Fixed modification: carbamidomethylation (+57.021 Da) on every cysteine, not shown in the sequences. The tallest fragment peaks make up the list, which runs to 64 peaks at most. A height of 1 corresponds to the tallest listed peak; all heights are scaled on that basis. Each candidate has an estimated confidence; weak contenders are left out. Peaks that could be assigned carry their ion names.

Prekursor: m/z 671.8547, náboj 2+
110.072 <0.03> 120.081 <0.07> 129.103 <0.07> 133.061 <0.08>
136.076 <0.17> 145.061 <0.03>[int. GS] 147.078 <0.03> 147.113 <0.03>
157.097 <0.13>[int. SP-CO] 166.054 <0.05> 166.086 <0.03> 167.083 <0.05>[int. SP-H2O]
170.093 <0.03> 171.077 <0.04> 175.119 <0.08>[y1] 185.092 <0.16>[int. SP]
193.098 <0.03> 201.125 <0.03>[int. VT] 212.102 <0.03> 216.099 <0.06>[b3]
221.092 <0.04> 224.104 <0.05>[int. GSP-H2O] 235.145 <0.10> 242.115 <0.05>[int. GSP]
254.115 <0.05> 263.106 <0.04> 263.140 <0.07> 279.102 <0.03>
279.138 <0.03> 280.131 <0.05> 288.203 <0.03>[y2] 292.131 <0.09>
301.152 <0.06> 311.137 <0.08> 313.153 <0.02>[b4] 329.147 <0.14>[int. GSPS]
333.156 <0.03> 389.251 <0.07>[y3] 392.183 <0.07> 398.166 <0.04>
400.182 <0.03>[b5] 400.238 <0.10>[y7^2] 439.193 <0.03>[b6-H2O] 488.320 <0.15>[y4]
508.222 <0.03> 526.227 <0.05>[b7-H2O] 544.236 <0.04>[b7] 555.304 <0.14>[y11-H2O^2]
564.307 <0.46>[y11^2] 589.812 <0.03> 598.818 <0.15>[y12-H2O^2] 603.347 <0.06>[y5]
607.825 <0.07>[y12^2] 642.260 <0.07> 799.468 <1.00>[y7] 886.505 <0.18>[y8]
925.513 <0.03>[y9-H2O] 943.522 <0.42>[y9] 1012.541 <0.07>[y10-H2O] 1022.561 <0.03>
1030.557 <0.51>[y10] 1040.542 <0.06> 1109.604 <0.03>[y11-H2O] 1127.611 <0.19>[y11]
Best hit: AGSPSGSPVDVTIR
Confidence in the match: very high, 99%
Next best: none in contention
Mods: none
Chemical formula: C56H95N17O21
Bond coverage: 11 of 13
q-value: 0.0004
Protein: Uncharacterized protein LOC100101650 precursor (a2m3b, F1QIP9)
Position in protein: 731-744
Measured neutral mass: 1341.695 Da
Specificity: one end was not made by the enzyme

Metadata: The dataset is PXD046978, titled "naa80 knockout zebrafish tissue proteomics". This one is from Danio rerio. Protein digestion was performed with trypsin. Fragmentation was carried out by HCD, with Orbitrap Exploris 480 as the instrument.